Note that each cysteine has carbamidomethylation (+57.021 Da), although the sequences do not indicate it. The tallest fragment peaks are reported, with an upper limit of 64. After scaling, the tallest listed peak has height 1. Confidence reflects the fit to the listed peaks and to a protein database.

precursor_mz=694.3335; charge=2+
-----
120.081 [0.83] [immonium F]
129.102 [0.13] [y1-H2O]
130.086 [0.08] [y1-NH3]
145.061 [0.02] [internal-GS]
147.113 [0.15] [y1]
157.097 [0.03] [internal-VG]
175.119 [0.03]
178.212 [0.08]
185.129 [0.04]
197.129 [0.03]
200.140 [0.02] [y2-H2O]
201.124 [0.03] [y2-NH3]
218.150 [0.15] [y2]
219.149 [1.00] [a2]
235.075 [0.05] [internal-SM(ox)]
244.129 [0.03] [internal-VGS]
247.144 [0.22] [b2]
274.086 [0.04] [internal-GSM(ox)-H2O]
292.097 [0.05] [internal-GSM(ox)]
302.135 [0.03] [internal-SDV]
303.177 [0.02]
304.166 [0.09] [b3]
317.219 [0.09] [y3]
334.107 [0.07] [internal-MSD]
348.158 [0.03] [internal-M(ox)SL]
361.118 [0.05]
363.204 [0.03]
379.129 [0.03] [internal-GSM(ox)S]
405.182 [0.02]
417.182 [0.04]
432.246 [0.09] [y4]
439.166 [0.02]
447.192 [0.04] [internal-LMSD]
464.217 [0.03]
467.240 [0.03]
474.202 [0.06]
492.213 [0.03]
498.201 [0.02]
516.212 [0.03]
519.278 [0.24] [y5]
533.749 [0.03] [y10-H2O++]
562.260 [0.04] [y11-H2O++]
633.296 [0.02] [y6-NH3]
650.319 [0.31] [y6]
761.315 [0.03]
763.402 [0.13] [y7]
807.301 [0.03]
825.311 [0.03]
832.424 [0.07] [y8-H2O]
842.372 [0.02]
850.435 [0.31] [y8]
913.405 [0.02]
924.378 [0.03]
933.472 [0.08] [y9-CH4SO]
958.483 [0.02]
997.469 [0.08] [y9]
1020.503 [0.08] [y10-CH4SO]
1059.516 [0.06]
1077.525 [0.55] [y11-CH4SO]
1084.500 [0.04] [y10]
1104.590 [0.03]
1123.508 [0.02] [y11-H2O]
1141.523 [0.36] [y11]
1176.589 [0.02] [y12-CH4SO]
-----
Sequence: FVGSM(ox)SLMSDVAK
Reliability: 0.99
Close rivals: -
Formula: C59H98N14O20S2 | Share of listed intensity explained: 87% | Cleavages seen: 11 of 12 | Precursor neutral mass: 1386.652 Da | Order not fixed by the main ion series: F1-V2

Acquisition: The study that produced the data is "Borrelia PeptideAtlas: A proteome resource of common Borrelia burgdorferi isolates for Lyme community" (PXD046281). The sample is from Borreliella burgdorferi. Sample details: run type: fraction series; strain: B31-5A4; extract: total proteome, high pH reversed-phase fractionation; fraction: fraction 6.